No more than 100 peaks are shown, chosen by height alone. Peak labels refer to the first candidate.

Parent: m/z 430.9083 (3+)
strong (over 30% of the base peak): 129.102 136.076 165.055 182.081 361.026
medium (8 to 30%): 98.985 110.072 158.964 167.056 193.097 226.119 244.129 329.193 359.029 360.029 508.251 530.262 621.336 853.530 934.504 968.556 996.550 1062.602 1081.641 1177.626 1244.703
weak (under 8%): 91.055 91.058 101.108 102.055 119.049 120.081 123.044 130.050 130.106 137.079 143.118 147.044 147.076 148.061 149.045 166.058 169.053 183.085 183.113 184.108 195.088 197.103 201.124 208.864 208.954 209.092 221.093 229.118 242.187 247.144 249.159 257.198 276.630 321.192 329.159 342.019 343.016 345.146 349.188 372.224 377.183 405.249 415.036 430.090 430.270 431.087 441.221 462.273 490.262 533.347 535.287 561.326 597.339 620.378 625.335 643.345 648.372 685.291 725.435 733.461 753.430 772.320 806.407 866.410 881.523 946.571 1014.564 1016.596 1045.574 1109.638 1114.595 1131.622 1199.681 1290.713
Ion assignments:
101.108 immonium K
136.076 immonium Y
137.079 immonium Y iso1
182.081 y1
183.085 y1 iso1
201.124 a2
229.118 b2
345.146 y2
349.188 internal KGY
372.224 b6-H2O(2+)
405.249 internal KYI
462.273 internal YIKG
530.262 y4
533.347 internal KKYI
535.287 internal DKKY
620.378 a5
643.345 y5
648.372 b5
806.407 y6
934.504 y7
946.571 b8
1045.574 y8-NH3
1062.602 y8
1081.641 a9
1109.638 b9
1177.626 y9
1290.713 precursor
Match: LDKKYIKGYY
Certainty: 99%
PTMs: none
Chemical formula: C63H95N13O16
Calculated monoisotopic mass: 1289.7020 Da
Precursor error: +0.8 ppm
Intensity explained: 33%
Cleavages seen: 8 of 9
Taxon: Homo sapiens

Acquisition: The sample comes from Homo sapiens. Sample conditions: strain: HEK 293T cells (expression host); material: purified recombinant Sgk3 protein; extract: GluC digest. Proteins were cut into peptides with Glu-C. For these measurements the instrument was Q Exactive. Charge deconvolution was applied to those fragments whose charge was readable.